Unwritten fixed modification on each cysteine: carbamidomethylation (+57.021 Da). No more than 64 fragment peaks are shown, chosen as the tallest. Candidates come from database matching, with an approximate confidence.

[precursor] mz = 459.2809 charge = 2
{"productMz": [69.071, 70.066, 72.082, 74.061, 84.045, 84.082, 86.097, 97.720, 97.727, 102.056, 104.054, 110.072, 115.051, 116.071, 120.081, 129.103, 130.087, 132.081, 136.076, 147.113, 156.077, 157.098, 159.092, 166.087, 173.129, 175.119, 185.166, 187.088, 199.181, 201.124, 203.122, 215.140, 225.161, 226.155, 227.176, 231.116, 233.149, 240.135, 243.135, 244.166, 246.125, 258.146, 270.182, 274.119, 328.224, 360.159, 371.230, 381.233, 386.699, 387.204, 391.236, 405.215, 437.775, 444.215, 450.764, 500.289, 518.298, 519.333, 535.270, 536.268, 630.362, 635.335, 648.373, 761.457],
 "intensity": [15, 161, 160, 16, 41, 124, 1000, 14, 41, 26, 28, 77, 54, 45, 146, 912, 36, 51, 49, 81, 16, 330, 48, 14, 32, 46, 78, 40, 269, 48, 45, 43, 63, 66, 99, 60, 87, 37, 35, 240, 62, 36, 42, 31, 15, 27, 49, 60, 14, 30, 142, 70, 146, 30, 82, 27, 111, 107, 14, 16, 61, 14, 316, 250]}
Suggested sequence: [Carbamyl]-IIEKFPK (0.85); something unlisted (0.15)
Formula: C44H72N10O11
Precursor error: +9.8 ppm
Cleavages seen: 6 of 6
Protein: Uncharacterized protein (NEMVEDRAFT_v1g200105, A7RPE6)
Residues: 29-35
Taxon: Nematostella vectensis
Order not shown by the fragments: none
Annotated peaks:
70.066 → immonium P
84.045 → immonium E-H2O
84.082 → immonium K-NH3
86.097 → immonium L/I
102.056 → immonium E
120.081 → immonium F
129.103 → a1
130.087 → y1-NH3
147.113 → y1
157.098 → b1
215.140 → internal IE-CO
226.155 → y2-H2O
240.135 → internal EK-H2O
243.135 → internal IE
244.166 → y2
258.146 → internal EK
270.182 → b2
371.230 → a3
381.233 → y6^2
387.204 → internal EKF-H2O
391.236 → y3
405.215 → internal EKF
450.764 → parent-NH3^2
518.298 → internal IEKF
519.333 → y4
630.362 → y5-H2O
648.373 → y5
761.457 → y6

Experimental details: The sample originates from Nematostella vectensis. Sample conditions: material: whole polyps (3 females pooled); strain: North Carolina population; treatment: control (20 °C, normal conditions). Digestion protease: trypsin. Run on Q Exactive, fragmented with HCD.